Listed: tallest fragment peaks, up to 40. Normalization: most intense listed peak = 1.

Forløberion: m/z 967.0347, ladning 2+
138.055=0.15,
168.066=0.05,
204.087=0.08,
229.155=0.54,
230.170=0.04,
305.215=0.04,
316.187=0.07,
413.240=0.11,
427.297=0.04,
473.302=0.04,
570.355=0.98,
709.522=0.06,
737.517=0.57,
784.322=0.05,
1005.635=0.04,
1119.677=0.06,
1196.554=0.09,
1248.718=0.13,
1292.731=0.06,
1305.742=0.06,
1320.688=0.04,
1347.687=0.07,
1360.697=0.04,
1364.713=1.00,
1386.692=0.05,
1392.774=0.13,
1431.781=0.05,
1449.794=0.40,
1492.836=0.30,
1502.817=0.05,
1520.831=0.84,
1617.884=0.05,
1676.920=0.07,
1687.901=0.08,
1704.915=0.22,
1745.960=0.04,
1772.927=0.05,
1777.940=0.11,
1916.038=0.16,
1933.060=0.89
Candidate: [+304.2071]-K[+304.2071]PGNNEGSGAPSPL (prob. 99%)
Formula: C71[13C]14H139N19[15N]4O27; Calculated monoisotopic mass: 1932.0562 Da; Mass error: -0.7 ppm; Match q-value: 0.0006; Protein's organism: Rattus norvegicus; Neutral mass: 1932.055 Da; Order not shown by the fragments: P2-N4, P13-L14
What each peak is:
y2	229.155
whole tag	305.215
y3	316.187
y4	413.240
a1	709.522
b1	737.517
b4	1005.635
b5	1119.677
y13	1196.554
b6	1248.718
b7	1305.742
b8	1392.774
b9-H2O	1431.781
b9	1449.794
a10	1492.836
b10-H2O	1502.817
b10	1520.831
b11	1617.884
a12	1676.920
b12-NH3	1687.901
b12	1704.915
p	1933.060

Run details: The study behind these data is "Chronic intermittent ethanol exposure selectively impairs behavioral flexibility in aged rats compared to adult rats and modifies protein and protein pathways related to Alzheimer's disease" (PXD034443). Sample from Rattus norvegicus. Experimental condition: material: hippocampus; time: young adult (8 weeks old at start); tmt mix: ethanol gavage and water gavage rats; fraction: 4. Enzymatic digestion was performed using trypsin. Spectra from Q Exactive HF.